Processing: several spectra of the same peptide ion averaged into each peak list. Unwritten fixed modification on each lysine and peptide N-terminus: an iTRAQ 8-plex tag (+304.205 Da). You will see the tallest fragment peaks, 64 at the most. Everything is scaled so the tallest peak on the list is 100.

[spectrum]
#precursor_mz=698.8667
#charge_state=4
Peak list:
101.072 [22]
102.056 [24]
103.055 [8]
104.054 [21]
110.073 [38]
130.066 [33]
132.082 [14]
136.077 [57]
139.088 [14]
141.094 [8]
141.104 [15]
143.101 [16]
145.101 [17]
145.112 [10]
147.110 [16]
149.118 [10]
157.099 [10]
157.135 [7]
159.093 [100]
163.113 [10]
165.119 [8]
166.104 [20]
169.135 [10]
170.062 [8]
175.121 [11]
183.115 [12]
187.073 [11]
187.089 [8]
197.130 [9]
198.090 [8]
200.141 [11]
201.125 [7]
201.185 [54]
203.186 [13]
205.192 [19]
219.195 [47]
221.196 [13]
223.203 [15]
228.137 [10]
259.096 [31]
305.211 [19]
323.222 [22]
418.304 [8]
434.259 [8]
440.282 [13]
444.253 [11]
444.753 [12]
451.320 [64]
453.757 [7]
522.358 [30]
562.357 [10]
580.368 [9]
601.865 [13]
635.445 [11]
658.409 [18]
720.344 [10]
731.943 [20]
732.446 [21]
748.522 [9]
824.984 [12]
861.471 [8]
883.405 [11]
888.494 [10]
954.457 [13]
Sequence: ENN[Deamidated]GYALEDLYDAN[Deamidated]GVLIAK (prob. 0.80) or EN[Deamidated]NGYALEDLYDAN[Deamidated]GVLIAK (prob. 0.10)
Assigned peaks, assuming the first: y_1 451.320; y_2 522.358; y_3 635.445; y_4 748.522; b_1 434.259; b_4 720.344; b_5 883.405; b_6 954.457; y_11-H2O^2+ 732.446; imm E 102.056; imm Y 136.077; tag ion 305.211

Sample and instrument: Sample: Escherichia coli. Precursors were fragmented using HCD.